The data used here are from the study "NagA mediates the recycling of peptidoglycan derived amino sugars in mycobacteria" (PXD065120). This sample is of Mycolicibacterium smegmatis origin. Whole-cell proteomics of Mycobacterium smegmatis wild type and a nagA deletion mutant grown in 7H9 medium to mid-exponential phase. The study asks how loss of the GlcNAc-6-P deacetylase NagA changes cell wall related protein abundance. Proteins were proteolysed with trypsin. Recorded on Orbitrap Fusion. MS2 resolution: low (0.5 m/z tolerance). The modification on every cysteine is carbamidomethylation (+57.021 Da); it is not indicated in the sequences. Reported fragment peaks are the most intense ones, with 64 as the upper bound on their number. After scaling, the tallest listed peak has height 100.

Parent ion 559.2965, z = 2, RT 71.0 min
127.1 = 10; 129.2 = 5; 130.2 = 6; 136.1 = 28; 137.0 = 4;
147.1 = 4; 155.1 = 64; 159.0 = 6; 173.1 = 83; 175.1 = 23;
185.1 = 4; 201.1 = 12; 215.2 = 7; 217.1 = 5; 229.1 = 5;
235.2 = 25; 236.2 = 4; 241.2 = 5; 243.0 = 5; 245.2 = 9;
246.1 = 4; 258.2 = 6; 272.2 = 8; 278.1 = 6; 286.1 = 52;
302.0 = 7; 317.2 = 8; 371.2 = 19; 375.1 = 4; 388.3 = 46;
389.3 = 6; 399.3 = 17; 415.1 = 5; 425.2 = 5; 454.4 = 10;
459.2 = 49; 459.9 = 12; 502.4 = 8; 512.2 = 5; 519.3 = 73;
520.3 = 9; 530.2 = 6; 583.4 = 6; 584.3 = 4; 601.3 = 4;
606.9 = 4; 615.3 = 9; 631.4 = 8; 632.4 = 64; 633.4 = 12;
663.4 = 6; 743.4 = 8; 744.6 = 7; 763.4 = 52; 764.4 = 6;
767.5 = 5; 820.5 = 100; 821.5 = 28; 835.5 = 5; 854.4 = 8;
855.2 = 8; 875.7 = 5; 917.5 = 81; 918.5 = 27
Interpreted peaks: 173.1 is a2 | 175.1 is y1 | 201.1 is b2 | 229.1 is y2-NH3 | 317.2 is y3 | 371.2 is y4-NH3 | 388.3 is y4 | 389.3 is y4 13C | 459.2 is y9^2 | 519.3 is y5 | 520.3 is y5 13C | 615.3 is y6-NH3 | 632.4 is y6 | 633.4 is y6 13C | 763.4 is y7 | 764.4 is y7 13C | 820.5 is y8 | 821.5 is y8 13C | 854.4 is b9-H2O | 917.5 is y9 | 918.5 is y9 13C
ID: SIPGMLMAAAR
Reliability: confident, 99%
Share of listed intensity explained: 63%; Bonds covered: 8 of 10; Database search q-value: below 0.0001; From protein: Dihydroxy-acid dehydratase (ilvD, I7FCR6); Organism: Mycolicibacterium smegmatis